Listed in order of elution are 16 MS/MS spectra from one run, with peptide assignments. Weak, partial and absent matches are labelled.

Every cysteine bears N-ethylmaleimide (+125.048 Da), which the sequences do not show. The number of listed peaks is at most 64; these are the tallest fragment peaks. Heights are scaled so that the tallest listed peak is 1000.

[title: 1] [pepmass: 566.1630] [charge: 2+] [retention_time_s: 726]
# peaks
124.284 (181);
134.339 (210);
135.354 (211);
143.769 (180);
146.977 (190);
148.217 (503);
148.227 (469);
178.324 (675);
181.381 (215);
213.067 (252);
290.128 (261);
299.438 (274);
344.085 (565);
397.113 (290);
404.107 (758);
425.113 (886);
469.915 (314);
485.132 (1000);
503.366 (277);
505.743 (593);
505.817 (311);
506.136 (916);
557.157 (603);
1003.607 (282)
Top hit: no reliable match

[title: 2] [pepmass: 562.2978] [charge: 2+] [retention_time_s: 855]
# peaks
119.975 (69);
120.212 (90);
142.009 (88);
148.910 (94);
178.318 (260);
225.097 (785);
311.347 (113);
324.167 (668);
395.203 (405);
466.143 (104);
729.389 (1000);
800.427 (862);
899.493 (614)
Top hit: SHVAPGPTTTR [0.85]
Modifications: none; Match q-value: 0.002; Order not shown by the fragments: S1-H2, P5-R11
Assigned peaks: 729.39: y7, 800.43: y8, 899.49: y9, 225.10: b2, 324.17: b3, 395.20: b4

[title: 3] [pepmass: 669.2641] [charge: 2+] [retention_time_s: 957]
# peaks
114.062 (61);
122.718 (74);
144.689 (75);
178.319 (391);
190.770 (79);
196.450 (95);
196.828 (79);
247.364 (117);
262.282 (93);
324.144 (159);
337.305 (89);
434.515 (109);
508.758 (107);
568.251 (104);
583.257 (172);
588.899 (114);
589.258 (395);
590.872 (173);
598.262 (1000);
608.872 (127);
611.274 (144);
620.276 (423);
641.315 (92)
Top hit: not identified

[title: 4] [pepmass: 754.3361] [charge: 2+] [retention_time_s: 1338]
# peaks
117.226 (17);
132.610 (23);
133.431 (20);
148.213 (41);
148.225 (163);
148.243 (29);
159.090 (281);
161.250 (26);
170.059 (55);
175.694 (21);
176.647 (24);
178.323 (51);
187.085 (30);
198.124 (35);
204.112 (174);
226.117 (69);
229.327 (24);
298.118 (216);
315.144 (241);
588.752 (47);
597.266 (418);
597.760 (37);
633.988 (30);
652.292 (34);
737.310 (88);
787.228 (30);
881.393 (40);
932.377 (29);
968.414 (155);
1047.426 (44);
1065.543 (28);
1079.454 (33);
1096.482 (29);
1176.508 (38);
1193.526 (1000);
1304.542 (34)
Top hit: WQPQSSTESTNDK [0.90]
Modifications: none; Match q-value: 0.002; Order not shown by the fragments: W1-Q2, S6-K13
Assigned peaks: 881.39: y8, 968.41: y9, 1096.48: y10, 1193.53: y11, 597.27: y11++, 315.14: b2, 1079.45: y10-NH3, 1176.51: y11-NH3, 588.75: y11-NH3++, 1304.54: y12-NH3, 652.29: y12-H2O++, 298.12: b2-NH3, 198.12: int QP-CO, 226.12: int QP, 159.09: W immonium

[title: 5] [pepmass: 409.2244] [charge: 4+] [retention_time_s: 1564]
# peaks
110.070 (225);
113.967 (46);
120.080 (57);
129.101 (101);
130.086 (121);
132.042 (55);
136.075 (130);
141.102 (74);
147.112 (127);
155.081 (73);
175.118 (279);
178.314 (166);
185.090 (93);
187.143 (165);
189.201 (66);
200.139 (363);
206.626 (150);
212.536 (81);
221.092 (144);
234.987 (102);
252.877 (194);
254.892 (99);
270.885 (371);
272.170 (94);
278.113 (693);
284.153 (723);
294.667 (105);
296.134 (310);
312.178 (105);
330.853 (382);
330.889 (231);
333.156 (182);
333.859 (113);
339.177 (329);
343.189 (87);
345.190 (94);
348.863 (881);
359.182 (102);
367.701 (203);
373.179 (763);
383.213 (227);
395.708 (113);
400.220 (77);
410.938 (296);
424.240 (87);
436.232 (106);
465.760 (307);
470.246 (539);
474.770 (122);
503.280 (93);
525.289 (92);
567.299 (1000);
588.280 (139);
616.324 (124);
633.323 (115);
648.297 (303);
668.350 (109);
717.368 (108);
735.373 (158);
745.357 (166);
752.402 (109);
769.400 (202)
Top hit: QARPPTTLTTPSAHR [0.99]
Modifications: none; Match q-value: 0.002; Protein match: Uncharacterized protein (FGENESH: predicted gene_12.129, A0A0K3CMA9); Order not shown by the fragments: Q1-T7
Assigned peaks: 175.12: y1, 312.18: y2, 383.21: y3, 470.25: y4, 567.30: y5, 284.15: y5++, 668.35: y6, 769.40: y7, 752.40: b7, 339.18: b3-NH3, 436.23: b4-NH3, 735.37: b7-NH3, 367.70: b7-H2O++, 424.24: b8-H2O++, 474.77: b9-H2O++, 525.29: b10-H2O++, 296.13: int SAH, 110.07: H immonium

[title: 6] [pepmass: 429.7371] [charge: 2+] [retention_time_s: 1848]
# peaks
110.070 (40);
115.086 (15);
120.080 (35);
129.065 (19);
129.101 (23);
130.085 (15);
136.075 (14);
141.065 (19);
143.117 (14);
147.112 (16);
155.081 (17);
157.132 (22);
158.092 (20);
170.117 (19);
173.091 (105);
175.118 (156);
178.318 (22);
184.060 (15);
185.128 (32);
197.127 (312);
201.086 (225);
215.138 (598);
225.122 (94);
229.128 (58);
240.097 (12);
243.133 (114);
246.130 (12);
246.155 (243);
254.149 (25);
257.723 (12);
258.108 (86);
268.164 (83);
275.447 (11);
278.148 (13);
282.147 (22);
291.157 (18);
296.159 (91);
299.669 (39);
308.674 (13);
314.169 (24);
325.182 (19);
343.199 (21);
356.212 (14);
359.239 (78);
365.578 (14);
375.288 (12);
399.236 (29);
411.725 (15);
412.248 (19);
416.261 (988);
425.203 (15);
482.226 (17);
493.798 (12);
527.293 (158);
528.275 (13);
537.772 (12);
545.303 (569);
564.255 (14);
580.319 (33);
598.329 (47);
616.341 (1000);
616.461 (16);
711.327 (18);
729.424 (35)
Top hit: ELAEGIAR [0.98]
Modifications: none; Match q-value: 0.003; Order not shown by the fragments: none
Assigned peaks: 175.12: y1, 246.16: y2, 359.24: y3, 416.26: y4, 545.30: y5, 616.34: y6, 308.67: y6++, 729.42: y7, 243.13: b2, 314.17: b3, 158.09: y1-NH3, 229.13: y2-NH3, 399.24: y4-NH3, 527.29: y5-H2O, 528.28: y5-NH3, 598.33: y6-H2O, 299.67: y6-H2O++, 356.21: y7-H2O++, 225.12: b2-H2O, 296.16: b3-H2O, 425.20: b4-H2O, 482.23: b5-H2O, 215.14: a2, 157.13: int LA-CO, 173.09: int AE-CO, 185.13: int LA, 201.09: int AE, 240.10: int AEG-H2O, 258.11: int AEG

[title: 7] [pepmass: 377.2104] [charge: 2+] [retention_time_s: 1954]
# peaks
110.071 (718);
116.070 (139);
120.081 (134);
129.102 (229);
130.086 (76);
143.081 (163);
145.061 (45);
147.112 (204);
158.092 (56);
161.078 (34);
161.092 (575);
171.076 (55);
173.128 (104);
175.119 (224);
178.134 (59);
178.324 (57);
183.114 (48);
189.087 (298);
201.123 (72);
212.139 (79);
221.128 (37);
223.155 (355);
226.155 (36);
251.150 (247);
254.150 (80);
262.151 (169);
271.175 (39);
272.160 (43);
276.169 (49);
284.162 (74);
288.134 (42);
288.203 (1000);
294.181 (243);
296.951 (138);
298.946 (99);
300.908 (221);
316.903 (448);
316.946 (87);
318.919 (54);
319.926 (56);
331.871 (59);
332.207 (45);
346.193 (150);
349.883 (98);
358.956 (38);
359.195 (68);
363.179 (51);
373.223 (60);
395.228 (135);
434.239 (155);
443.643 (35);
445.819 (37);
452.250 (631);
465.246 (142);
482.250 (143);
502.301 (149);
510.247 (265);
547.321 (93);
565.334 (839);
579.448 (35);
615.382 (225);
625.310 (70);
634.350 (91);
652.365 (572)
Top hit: TSLGTFK [0.98]
Modifications: none; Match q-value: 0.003; Order not shown by the fragments: none
Assigned peaks: 147.11: y1, 294.18: y2, 395.23: y3, 452.25: y4, 565.33: y5, 652.37: y6, 189.09: b2, 359.20: b4, 129.10: y1-H2O, 130.09: y1-NH3, 276.17: y2-H2O, 434.24: y4-H2O, 547.32: y5-H2O, 634.35: y6-H2O, 171.08: b2-H2O, 284.16: b3-H2O, 161.09: a2, 254.15: int LGT-H2O, 272.16: int LGT, 120.08: F immonium

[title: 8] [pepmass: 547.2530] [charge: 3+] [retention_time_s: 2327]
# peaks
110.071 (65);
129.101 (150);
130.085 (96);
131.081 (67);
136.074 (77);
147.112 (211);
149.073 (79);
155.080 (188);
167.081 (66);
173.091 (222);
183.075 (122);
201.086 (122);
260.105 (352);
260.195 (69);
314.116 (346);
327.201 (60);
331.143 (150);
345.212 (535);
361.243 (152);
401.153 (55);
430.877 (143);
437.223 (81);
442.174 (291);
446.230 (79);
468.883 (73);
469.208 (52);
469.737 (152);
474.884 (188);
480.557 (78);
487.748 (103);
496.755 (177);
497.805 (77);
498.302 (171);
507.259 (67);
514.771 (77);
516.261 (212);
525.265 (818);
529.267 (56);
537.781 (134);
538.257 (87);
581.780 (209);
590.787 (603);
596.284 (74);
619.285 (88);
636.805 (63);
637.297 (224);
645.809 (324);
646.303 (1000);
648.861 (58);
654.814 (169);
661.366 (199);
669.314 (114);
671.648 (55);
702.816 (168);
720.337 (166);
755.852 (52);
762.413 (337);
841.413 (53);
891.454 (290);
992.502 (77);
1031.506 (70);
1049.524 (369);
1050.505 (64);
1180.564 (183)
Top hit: unknown

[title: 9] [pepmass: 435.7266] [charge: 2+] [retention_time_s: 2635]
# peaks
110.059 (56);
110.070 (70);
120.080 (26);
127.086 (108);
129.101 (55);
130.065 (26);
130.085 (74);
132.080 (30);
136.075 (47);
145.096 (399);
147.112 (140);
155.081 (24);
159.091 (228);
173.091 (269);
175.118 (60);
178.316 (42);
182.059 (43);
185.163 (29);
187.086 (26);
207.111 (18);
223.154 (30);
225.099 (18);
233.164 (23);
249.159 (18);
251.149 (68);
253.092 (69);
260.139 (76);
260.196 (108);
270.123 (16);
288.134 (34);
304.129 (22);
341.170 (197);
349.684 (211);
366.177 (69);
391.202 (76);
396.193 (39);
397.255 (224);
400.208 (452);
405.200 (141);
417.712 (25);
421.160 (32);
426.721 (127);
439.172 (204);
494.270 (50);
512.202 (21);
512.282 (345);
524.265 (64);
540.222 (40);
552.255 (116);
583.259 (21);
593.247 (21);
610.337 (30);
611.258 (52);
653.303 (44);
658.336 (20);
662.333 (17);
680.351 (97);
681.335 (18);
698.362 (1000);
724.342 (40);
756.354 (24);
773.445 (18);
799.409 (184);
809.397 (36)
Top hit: TAWDHLK [0.20] / TAWDLHK [0.15]
These differ by one swap of neighbours.
Assigned peaks (first sequence): 147.11: y1, 260.20: y2, 397.26: y3, 512.28: y4, 698.36: y5, 349.68: y5++, 173.09: b2, 611.26: b5, 724.34: b6, 129.10: y1-H2O, 130.09: y1-NH3, 494.27: y4-H2O, 680.35: y5-H2O, 681.34: y5-NH3, 341.17: y5-NH3++, 155.08: b2-H2O, 593.25: b5-H2O, 145.10: a2, 583.26: a5, 426.72: p-H2O++, 223.15: int HL-CO, 225.10: int DH-CO, 251.15: int HL, 253.09: int DH, 366.18: int DHL, 439.17: int WDH, 552.26: int WDHL, 110.07: H immonium, 159.09: W immonium

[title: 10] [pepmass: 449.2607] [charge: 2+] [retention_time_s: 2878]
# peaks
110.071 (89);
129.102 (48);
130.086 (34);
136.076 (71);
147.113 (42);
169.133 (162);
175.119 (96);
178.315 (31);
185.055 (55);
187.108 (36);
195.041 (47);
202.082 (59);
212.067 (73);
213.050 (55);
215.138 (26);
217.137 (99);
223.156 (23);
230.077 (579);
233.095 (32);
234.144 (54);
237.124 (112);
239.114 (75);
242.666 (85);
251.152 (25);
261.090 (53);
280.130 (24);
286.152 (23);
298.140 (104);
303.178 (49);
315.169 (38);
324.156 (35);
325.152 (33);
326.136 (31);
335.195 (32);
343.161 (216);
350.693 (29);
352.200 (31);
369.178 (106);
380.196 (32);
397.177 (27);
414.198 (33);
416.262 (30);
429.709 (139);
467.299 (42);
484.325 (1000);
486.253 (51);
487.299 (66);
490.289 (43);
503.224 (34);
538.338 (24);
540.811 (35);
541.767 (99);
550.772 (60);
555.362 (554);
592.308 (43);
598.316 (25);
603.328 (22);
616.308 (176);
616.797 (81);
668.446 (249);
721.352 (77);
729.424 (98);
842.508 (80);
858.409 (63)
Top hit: DNLAPLVR [0.70]
Assigned peaks: 175.12: y1, 484.33: y4, 242.67: y4++, 555.36: y5, 668.45: y6, 230.08: b2, 343.16: b3, 414.20: b4, 467.30: y4-NH3, 538.34: y5-NH3, 212.07: b2-H2O, 213.05: b2-NH3, 325.15: b3-H2O, 326.14: b3-NH3, 397.18: b4-NH3, 202.08: a2, 315.17: a3
Likely also present: TYTHIIEAIQR, 3+, precursor 448.91. Ions: 303.18: y2, 416.26: y3, 487.30: y4, 503.22: b4, 616.31: b5, 729.42: y6, 842.51: y7

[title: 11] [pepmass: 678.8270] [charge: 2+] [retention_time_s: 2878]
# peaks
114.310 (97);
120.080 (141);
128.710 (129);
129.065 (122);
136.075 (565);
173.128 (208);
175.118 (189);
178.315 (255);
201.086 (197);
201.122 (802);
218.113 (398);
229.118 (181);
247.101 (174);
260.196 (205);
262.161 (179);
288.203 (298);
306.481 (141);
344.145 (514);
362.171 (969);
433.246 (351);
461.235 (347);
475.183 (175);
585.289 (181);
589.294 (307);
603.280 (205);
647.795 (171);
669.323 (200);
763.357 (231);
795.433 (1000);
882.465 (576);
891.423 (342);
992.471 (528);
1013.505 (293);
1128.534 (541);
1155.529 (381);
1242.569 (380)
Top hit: DLDMSPLAEHTK [0.90]
Modifications: none; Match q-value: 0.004; Order not shown by the fragments: D1-L2, P6-K12
Assigned peaks: 795.43: y7, 882.47: y8, 1013.51: y9, 1128.53: y10, 229.12: b2, 344.15: b3, 475.18: b4, 201.12: a2

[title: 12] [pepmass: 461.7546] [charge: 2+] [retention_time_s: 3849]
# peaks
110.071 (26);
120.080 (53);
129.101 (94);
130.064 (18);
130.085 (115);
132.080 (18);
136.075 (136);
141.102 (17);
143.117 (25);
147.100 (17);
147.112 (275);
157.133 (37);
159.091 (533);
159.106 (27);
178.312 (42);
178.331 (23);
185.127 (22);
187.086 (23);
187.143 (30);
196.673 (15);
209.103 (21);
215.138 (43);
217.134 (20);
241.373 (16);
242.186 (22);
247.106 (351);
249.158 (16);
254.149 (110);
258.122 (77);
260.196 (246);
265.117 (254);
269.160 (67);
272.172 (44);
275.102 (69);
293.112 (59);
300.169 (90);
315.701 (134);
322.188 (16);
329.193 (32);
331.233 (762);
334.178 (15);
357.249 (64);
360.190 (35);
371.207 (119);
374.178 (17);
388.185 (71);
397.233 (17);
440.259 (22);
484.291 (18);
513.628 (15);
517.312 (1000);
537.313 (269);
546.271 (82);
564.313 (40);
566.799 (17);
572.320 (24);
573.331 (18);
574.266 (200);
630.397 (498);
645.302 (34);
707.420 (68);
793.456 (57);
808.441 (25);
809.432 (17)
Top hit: EYLWALK [0.95]
Modifications: none; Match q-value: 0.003; Order not shown by the fragments: none
Assigned peaks: 147.11: y1, 260.20: y2, 331.23: y3, 517.31: y4, 630.40: y5, 315.70: y5++, 793.46: y6, 397.23: y6++, 293.11: b2, 129.10: y1-H2O, 130.09: y1-NH3, 242.19: y2-H2O, 275.10: b2-H2O, 388.19: b3-H2O, 574.27: b4-H2O, 645.30: b5-H2O, 265.12: a2, 157.13: int AL-CO, 185.13: int AL, 258.12: int WA, 300.17: int LW, 371.21: int LWA, 484.29: int LWAL, 136.08: Y immonium, 159.09: W immonium

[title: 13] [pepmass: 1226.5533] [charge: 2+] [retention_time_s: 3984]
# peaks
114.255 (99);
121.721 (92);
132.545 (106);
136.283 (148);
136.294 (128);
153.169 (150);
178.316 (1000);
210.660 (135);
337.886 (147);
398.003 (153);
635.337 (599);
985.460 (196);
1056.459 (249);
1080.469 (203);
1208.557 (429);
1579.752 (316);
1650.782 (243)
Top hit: SAEEEQQAPNALQAGADADFFSR [0.60]
Assigned peaks: 1056.46: y10, 1579.75: y15, 1650.78: y16

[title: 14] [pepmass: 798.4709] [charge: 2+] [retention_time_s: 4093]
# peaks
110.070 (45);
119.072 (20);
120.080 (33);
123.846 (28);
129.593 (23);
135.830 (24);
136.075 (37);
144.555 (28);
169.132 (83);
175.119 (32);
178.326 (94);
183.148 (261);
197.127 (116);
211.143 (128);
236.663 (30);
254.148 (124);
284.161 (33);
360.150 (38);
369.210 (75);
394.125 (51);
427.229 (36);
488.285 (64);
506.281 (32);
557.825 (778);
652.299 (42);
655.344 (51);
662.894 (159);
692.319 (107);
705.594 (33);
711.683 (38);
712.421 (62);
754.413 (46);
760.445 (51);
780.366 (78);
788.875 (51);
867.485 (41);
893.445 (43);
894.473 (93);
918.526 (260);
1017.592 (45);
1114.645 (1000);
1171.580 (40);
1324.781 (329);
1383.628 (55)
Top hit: not identified

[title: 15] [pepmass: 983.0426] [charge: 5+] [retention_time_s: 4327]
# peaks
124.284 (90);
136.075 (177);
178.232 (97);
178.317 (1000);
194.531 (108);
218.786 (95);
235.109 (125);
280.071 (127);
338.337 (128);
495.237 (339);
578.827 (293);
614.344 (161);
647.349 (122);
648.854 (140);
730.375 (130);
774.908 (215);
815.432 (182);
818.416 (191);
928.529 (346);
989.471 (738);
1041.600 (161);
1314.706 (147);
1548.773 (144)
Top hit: no reliable match

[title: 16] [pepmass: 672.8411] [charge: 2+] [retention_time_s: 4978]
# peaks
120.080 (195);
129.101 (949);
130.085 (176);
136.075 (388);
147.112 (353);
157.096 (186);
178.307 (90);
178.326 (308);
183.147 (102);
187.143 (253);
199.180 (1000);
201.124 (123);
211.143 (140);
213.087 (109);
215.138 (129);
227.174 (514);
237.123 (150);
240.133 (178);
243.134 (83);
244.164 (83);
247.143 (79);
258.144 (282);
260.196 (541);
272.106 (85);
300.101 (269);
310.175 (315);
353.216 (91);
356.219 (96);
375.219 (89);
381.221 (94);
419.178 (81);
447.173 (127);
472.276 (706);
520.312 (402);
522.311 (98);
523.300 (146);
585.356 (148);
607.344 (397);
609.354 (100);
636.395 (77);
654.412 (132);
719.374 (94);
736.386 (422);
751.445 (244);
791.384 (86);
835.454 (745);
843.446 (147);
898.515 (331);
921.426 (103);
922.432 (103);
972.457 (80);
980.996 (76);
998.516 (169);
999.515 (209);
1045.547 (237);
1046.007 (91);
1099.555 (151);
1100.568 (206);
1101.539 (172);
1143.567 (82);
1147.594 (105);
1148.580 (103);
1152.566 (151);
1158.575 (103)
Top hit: CAFFGLTVHPK [0.70]
Assigned peaks: 147.11: y1, 244.16: y2, 381.22: y3, 751.45: y7, 898.52: y8, 523.30: y9++, 300.10: b2, 447.17: b3, 1101.54: b9, 129.10: y1-H2O, 130.09: y1-NH3, 272.11: a2, 419.18: a3, 120.08: F immonium

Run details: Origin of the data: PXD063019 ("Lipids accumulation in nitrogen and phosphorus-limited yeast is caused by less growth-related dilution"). The study covers Yarrowia lipolytica and Rhodotorula toruloides. Recorded for this sample: strain: IFO0880; material: cells; method: label-free data-dependent acquisition, Orbitrap Fusion Lumos. Proteolytic enzyme: trypsin. The experiment used HCD for fragmentation.